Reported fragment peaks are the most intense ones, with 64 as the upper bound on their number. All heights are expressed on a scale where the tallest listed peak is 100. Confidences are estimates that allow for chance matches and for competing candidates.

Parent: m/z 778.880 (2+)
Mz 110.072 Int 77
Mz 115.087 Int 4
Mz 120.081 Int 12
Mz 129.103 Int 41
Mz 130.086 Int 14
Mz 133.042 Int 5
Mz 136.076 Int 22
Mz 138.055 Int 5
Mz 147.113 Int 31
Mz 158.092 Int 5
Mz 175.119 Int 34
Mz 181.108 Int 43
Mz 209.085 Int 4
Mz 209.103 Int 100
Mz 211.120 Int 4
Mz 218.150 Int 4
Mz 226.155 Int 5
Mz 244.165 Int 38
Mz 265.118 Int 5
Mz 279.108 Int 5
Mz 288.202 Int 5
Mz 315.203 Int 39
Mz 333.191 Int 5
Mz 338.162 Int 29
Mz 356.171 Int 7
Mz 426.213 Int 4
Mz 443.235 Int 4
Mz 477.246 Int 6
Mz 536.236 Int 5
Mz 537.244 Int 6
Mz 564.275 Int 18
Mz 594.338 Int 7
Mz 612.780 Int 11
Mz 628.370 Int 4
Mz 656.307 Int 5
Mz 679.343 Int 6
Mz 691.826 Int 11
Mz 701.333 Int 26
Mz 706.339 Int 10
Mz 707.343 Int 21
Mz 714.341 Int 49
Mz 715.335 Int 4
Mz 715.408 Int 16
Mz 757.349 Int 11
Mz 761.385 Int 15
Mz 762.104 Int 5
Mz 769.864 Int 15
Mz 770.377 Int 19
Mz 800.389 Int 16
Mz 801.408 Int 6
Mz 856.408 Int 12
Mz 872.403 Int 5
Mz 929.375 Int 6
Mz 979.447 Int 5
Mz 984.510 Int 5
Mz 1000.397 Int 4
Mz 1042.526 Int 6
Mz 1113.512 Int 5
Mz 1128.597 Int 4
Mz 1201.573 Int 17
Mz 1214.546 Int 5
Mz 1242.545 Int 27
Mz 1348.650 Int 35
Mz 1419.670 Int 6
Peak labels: y1+ +K at 147.113; y2+ +W at 333.191; y4+ +SG at 477.246; y5+ +S at 564.275; y6+ +H at 701.333; y9+ +ALV at 984.510; y11+ +GC(cam) at 1201.573; y12+ +F at 1348.650; y13+ +A at 1419.670; b2+ +HA at 209.103; b3+ +F at 356.171; b7+ at 757.349; b8+ +V at 856.408; b12++ at 612.780; y1-H2O+ at 129.103; y1-NH3+ at 130.086; b3-H2O+ at 338.162; a2+ at 181.108; precursor-H2O++ at 769.864; imm(H) at 110.072; imm(F) at 120.081; imm(C(cam)) at 133.042
Likeliest peptide: HAFGC(cam)ALVHSSGWK - 90%
PTMs: carbamidomethylation on C5 | Elemental formula: C70H101N21O18S | Calculated mass: 1555.7354 Da | Share of listed intensity explained: 53% | Backbone bonds with an ion: 10 of 13 | Source protein: Zinc phosphodiesterase ELAC protein 2 (Elac2, Q80Y81) | Residues: 643-656

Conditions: The sample derives from Mus musculus. Sample conditions: genotype: wild type. Peptides were produced with trypsin as the protease. Peptides were fragmented with HCD.